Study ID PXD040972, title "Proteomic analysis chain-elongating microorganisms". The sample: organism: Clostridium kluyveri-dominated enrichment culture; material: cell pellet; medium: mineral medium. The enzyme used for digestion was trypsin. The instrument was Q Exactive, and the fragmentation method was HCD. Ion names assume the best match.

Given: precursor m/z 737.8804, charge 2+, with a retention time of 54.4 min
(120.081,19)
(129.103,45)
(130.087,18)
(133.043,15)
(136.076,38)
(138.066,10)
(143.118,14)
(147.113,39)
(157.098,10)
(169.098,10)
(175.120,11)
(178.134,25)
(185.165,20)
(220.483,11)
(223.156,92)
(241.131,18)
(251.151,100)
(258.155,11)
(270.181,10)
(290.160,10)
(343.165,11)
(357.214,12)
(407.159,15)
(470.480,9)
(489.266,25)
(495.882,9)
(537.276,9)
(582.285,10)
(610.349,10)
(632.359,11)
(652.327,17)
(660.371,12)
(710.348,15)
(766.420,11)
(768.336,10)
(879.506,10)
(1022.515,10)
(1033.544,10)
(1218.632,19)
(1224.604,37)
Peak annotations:
147.113  y1
489.266  y4
652.327  y5
1022.515  y8
1224.604  y10
251.151  b2
582.285  b5
710.348  b6
129.103  y1-H2O
130.087  y1-NH3
357.214  y3-NH3
223.156  a2
407.159  internal YDQ
136.076  immonium Y
Candidates:
1) HLTTEQIYDQVK (very strong, 99%)
PTMs: none | Theoretical neutral mass: 1473.7464 Da | Precursor mass error: -0.1 ppm | Intensity explained: 59% | Bond coverage: 7 of 11 | Observed mass: 1473.746 Da | Order not fixed by the main ion series: H1-L2, D9-V11